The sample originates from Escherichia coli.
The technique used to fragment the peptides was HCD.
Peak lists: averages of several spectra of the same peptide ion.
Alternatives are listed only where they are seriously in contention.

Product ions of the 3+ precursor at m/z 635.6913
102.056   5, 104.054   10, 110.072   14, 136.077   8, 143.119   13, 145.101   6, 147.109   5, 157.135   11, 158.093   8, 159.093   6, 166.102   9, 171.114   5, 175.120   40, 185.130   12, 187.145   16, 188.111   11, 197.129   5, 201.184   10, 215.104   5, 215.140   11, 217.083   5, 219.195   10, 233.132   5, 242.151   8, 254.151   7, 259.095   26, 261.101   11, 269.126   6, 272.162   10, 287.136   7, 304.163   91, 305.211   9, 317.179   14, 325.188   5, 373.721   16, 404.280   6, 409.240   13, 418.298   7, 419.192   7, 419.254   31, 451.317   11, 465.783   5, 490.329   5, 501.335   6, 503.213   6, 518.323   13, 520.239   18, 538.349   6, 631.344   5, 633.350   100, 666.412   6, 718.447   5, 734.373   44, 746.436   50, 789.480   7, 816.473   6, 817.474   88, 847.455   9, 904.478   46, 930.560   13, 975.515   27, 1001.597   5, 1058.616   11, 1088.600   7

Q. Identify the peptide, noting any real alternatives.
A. (itraq8)-NVDLALAGITITDER - 95%

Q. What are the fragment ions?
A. [(633.350, "b3"), (304.163, "y2"), (817.474, "b5"), (746.436, "b4"), (904.478, "y8"), (734.373, "y6"), (175.120, "y1"), (419.254, "b1"), (975.515, "y9"), (520.239, "y4"), (187.145, "int IT-CO"), (930.560, "b6"), (143.119, "int GI-CO"), (518.323, "b2"), (185.130, "int LA"), (1058.616, "b8"), (215.140, "int IT"), (157.135, "int LA-CO"), (272.162, "int GIT"), (847.455, "y7"), (305.211, "intact tag"), (242.151, "int LAG"), (158.093, "y1-NH3"), (1088.600, "y10"), (419.192, "y3"), (254.151, "int GIT-H2O"), (789.480, "a5"), (287.136, "y2-NH3"), (503.213, "y4-NH3"), (1001.597, "b7"), (102.056, "imm. E"), (171.114, "int GI"), (217.083, "int TD"), (718.447, "a4"), (490.329, "a2"), (197.129, "int IT-H2O"), (215.104, "int VD")]